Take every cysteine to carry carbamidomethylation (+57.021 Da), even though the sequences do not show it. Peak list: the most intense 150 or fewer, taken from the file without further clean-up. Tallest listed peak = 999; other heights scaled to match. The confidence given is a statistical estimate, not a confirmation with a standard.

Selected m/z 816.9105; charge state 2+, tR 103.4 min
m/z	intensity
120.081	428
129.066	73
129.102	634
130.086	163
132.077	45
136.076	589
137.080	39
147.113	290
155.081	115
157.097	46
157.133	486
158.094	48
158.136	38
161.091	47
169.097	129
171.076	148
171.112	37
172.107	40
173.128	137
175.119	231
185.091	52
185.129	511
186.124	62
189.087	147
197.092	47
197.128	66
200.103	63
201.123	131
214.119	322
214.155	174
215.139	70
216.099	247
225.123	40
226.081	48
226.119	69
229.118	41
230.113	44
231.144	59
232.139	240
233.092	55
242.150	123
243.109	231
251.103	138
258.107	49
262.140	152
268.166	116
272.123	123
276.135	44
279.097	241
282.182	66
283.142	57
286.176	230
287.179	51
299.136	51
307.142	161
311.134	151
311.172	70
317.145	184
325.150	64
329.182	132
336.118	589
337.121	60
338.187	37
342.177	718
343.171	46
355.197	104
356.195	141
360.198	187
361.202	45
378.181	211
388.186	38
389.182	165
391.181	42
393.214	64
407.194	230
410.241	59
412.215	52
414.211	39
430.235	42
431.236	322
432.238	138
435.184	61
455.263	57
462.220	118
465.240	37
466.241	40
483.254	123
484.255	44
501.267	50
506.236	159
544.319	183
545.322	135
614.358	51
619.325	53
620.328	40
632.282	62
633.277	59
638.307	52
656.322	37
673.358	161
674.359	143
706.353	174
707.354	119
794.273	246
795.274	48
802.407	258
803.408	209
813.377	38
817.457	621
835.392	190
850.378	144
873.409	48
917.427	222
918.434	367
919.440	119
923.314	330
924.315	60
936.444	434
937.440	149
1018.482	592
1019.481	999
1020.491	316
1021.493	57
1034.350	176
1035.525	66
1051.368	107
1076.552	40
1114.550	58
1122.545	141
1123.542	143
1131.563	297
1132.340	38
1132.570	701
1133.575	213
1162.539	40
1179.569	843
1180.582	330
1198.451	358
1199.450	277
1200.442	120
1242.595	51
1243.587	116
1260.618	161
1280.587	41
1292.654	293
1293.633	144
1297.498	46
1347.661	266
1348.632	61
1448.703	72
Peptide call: ALTSQLTDEELAQGR isolated at M+1
Reliability: 80%
Close rivals: ALTSQ(deam)LTDEELAQGR, probability 10%
Protein match: NAD-dependent malic enzyme, mitochondrial (ME2, P23368); Residues: 497-511; Taxon: Homo sapiens; Measured neutral mass: 1631.806 Da (M+1 peak)
Fragment ions for the leading candidate: 157.133 is a2, 158.094 is y1-17, 158.136 is a2 isotope, 175.119 is y1, 185.129 is b2, 232.139 is y2, 268.166 is b3-18, 286.176 is b3, 287.179 is b3 isotope, 299.136 is int(TSQ-18), 311.172 is int(SQL-18), 317.145 is int(TSQ), 329.182 is int(SQL), 343.171 is y3-17, 355.197 is b4-18, 360.198 is y3, 361.202 is y3 isotope, 414.211 is y4-17, 431.236 is y4, 432.238 is y4 isotope, 483.254 is b5-18, 484.255 is b5-18 isotope, 501.267 is b5, 544.319 is y5, 545.322 is y5 isotope, 614.358 is b6, 673.358 is y6, 674.359 is y6 isotope, 802.407 is y7, 803.408 is y7 isotope, 917.427 is y8, 918.434 is y8 isotope, 919.440 is y8 2nd isotope, 1018.482 is y9, 1019.481 is y9 isotope, 1020.491 is y9 2nd isotope, 1021.493 is y9 3rd isotope, 1114.550 is y10-17, 1131.563 is y10, 1132.570 is y10 isotope, 1133.575 is y10 2nd isotope, 1242.595 is y11-17

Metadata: The sample material stems from Homo sapiens. Experimental condition: material: cell line; strain: COV318. Digestion enzyme: trypsin. The technique used to fragment the peptides was HCD.